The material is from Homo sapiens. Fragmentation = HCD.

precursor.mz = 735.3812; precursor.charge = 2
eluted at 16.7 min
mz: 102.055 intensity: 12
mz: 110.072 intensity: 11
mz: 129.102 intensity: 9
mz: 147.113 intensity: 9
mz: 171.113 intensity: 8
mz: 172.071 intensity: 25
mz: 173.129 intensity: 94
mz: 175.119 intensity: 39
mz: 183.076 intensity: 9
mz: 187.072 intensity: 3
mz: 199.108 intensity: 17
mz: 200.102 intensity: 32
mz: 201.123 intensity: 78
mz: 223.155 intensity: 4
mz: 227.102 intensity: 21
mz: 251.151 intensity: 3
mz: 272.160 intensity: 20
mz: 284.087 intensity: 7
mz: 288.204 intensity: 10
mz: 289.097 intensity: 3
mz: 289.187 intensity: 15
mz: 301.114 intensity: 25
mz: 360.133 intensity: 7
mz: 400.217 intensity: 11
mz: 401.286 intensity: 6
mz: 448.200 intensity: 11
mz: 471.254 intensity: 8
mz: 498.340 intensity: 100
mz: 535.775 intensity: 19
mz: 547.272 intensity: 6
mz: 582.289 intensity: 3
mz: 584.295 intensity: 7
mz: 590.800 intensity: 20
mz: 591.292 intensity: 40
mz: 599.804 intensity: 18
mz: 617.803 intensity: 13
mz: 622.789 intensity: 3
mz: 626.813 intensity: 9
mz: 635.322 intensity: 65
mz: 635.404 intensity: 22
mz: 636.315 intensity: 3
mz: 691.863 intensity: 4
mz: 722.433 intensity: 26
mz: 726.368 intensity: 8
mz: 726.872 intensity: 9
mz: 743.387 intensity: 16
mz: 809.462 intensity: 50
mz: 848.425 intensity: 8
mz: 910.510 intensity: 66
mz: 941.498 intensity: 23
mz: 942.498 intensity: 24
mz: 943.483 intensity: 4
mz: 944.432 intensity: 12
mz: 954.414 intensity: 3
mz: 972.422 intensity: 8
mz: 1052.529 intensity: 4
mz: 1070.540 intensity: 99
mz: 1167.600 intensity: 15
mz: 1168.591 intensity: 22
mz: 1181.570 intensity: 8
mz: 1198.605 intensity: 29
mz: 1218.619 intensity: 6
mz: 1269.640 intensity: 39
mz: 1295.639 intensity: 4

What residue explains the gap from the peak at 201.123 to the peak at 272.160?
They sit 71.037 apart, and that matches alanine (A) (residue mass 71.037).

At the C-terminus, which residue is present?
That is arginine (R).

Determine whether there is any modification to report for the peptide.
Yes. Modification list: carbamidomethylation on C5.

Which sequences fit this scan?
SIAQC(+57.02)TSSHPIIR
Confidence: 99%

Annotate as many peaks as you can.
498.340 [y4], 1070.540 [y9], 173.129 [a2], 201.123 [b2], 910.510 [y8], 635.322 [y11^2], 809.462 [y7], 591.292 [y10-NH3^2], 175.119 [y1], 1269.640 [y11], 200.102 [internal-AQ], 1198.605 [y10], 722.433 [y6], 635.404 [y5], 590.800 [y10-H2O^2], 272.160 [b3], 535.775 [y9^2], 599.804 [y10^2], 944.432 [a9], 110.072 [immonium H], 400.217 [b4], 288.204 [y2], 726.872 [precursor-NH3^2], 626.813 [y11-NH3^2], 1181.570 [y10-NH3], 726.368 [precursor-H2O^2], 972.422 [b9], 360.133 [internal-AQC(+57.02)], 401.286 [y3], 1295.639 [b12], 1052.529 [y9-H2O], 691.863 [y12^2], 289.097 [internal-QC(+57.02)], 954.414 [b9-H2O]